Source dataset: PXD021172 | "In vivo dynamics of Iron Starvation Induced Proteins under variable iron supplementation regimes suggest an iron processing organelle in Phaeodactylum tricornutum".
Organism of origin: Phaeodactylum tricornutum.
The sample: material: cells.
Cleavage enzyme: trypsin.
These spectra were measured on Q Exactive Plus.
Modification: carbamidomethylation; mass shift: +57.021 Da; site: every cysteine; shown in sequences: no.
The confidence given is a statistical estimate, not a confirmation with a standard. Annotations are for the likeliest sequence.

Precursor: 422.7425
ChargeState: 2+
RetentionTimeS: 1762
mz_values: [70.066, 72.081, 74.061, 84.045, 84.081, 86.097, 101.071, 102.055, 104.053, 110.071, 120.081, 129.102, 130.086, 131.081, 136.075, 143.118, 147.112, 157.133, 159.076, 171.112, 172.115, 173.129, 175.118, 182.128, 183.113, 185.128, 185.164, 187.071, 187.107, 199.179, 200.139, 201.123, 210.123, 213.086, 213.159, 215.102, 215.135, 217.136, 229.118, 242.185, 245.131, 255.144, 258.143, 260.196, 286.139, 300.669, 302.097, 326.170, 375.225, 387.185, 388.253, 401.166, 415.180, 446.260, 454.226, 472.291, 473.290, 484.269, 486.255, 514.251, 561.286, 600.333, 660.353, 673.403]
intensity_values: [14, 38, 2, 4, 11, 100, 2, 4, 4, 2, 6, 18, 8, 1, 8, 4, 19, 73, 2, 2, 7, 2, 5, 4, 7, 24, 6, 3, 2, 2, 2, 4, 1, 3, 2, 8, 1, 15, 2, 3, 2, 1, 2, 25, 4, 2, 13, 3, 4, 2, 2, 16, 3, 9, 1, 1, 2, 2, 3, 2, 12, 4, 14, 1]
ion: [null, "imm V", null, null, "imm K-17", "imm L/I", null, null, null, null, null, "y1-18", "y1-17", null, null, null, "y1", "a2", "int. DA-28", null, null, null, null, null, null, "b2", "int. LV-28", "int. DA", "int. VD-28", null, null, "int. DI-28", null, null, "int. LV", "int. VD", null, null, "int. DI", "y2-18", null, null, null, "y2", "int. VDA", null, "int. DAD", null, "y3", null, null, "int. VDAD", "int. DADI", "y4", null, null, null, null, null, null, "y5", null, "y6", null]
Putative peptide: ALVDADIK (prob. 99%)
Modified residues: none
Theoretical neutral mass: 843.4702 Da
Precursor mass error: +0.3 ppm
Source protein: Long-chain acyl-CoA synthetase 3 (U5TRJ3)
Protein positions: 629-636
Measured neutral mass: 843.470 Da
Order taken from the database: A1-L2